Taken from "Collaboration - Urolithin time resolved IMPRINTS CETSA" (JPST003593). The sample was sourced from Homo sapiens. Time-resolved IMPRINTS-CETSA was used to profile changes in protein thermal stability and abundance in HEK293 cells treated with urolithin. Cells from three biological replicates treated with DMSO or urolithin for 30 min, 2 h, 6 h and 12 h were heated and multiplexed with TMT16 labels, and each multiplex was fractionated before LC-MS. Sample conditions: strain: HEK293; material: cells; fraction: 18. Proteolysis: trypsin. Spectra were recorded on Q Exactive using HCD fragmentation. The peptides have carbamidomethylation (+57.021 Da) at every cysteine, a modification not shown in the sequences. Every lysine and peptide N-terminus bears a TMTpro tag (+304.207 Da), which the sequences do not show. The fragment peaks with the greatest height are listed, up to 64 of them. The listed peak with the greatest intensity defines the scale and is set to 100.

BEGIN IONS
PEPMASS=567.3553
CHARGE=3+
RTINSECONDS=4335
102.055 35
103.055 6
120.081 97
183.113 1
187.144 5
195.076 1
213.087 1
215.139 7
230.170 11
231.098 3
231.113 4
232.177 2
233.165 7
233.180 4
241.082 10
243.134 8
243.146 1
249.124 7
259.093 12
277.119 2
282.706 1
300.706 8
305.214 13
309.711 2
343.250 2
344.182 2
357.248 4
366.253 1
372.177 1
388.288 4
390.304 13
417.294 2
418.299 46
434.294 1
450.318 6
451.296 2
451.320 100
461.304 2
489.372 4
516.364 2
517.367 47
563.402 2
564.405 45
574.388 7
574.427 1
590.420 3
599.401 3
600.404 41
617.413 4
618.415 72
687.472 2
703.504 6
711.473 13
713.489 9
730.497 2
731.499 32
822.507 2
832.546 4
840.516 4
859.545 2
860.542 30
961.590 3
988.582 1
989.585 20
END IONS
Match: LVTLEEFLK [99%]
Mods: only the fixed ones | Chemical formula: C68[13C]14H136N12[15N]4O21 | Monoisotopic mass: 1699.0417 Da | Backbone bonds with an ion: 8 of 8 | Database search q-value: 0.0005 | Source protein: Nucleobindin-2 (NUCB2, P80303) | Observed mass: 1699.044 Da
Ion assignments: Imm-E = 102.06; Imm-F = 120.08; int. TL-CO = 187.14; int. TL = 215.14; int. EE-CO = 231.10; int. EE-H2O = 241.08; int. LE = 243.13; int. EF-CO = 249.12; int. EE = 259.09; int. EF = 277.12; y2 2+ = 282.71; whole tag = 305.21; int. TLE = 344.18; int. LEE = 372.18; a1 = 390.30; b1 = 418.30; y1-NH3 = 434.29; y1 = 451.32; a2 = 489.37; b2 = 517.37; y2 = 564.41; a3 = 590.42; b3-H2O = 600.40; b3 = 618.42; a4 = 703.50; y3 = 711.47; b4-H2O = 713.49; b4 = 731.50; y4-H2O = 822.51; a5 = 832.55; y4 = 840.52; b5 = 860.54; a6 = 961.59; b6 = 989.59